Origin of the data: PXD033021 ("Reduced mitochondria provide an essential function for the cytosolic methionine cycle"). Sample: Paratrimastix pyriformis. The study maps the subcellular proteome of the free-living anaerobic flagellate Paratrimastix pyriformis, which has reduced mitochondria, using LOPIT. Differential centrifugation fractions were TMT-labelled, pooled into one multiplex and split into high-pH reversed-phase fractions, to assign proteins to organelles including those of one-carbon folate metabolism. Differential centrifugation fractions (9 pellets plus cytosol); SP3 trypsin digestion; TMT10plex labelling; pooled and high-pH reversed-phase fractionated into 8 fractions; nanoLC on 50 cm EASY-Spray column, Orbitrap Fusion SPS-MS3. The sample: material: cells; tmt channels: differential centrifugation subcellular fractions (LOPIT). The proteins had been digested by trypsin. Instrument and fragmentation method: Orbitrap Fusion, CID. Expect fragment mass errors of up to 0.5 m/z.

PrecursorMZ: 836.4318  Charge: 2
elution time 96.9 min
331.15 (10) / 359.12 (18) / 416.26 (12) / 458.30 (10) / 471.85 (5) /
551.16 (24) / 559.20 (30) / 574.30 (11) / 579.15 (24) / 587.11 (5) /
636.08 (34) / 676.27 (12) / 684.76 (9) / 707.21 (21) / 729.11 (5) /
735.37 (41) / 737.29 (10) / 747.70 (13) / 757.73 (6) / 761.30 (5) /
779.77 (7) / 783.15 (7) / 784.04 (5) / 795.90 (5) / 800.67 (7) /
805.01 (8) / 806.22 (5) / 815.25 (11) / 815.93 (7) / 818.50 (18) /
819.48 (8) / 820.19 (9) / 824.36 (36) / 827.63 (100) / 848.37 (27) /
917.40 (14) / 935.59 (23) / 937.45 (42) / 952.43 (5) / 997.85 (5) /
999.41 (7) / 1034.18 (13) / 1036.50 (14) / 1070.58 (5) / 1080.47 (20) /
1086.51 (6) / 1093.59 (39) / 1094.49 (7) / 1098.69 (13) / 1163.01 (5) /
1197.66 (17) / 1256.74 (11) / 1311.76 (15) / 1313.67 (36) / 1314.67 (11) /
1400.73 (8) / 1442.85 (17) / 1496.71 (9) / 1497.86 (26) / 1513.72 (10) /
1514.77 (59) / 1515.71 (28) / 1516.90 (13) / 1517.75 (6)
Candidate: [TMT6plex]-EGYGVLSYVNGER
Certainty: very strong
Modifications: a TMT 6/10/11-plex tag on the N-terminus | Chemical formula: C71[13C]4H115N18[15N]O24 | Theoretical neutral mass: 1670.8467 Da | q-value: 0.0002 | Observed mass: 1670.849 Da | Order taken from the database: G11-E12
Annotation:
p-H2O++ 827.63
y8+ 937.45
b5+ 735.37
y10+ 1093.59
y12+ 1313.67
y7+ 824.36
b4+ 636.08
b6+ 848.37
b12+ 1497.86
b3+ 579.15
a3+ 551.16
b7+ 935.59
b8-H2O+ 1080.47
b1+ 359.12
b9+ 1197.66
b10+ 1311.76
y9+ 1036.50
b7-H2O+ 917.40
b8+ 1098.69
b2+ 416.26
y5+ 574.30
y11+ 1256.74
y12+ isotope 1314.67
y6+ 737.29
a1+ 331.15
y4-NH3+ 458.30
y10+ isotope 1094.49
a8+ 1070.58